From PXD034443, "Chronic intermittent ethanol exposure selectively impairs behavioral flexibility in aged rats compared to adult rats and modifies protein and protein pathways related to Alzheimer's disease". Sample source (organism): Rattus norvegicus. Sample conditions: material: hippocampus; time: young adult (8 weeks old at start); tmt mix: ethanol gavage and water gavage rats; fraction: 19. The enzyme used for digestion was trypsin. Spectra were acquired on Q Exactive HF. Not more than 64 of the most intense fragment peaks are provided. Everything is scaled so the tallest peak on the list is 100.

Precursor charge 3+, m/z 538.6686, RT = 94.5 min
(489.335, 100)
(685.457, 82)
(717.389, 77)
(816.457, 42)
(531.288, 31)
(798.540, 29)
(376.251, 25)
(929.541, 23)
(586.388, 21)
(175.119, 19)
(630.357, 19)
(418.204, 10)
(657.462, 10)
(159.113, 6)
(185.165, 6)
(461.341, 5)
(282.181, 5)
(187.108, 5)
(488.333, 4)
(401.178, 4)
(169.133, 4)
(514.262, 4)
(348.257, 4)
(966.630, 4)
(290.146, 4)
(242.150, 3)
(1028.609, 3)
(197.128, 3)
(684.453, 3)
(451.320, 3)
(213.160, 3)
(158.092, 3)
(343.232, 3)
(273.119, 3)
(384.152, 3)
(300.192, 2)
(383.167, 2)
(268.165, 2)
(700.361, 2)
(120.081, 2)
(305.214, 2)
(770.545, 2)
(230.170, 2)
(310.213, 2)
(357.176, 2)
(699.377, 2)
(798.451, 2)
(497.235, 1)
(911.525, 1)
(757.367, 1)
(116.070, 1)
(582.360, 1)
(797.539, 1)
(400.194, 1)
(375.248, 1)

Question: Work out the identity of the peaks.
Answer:
  175.119 y1 +R
  290.146 y2 +D
  418.204 y3 +Q
  531.288 y4 +L
  630.357 y5 +V
  717.389 y6 +S
  816.457 y7 +V
  929.541 y8 +L
  1028.609 y9 +V
  376.251 b1 +(tmtpro)-A
  489.335 b2 +I
  586.388 b3 +P
  685.457 b4 +V
  798.540 b5 +L
  158.092 y1-NH3
  273.119 y2-NH3
  400.194 y3-H2O
  401.178 y3-NH3
  514.262 y4-NH3
  699.377 y6-H2O
  700.361 y6-NH3
  798.451 y7-H2O
  911.525 y8-H2O
  966.630 b7-H2O
  348.257 a1
  461.341 a2
  657.462 a4
  770.545 a5
  159.113 internal-VS-CO
  169.133 internal-PV-CO
  185.165 internal-VL-CO
  187.108 internal-VS
  197.128 internal-PV
  213.160 internal-VL
  242.150 internal-LQ
  282.181 internal-LVS-H2O
  300.192 internal-LVS
  310.213 internal-IPV
  357.176 internal-LQD
  305.214 whole tag

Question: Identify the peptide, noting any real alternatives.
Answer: (tmtpro)-AIPVLVSVLQDR
Probability: 99%

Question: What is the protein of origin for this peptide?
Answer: Deoxyhypusine hydroxylase (Dohh, Q5PPJ4), residues 70 to 81; number of other genes with the same peptide: 1.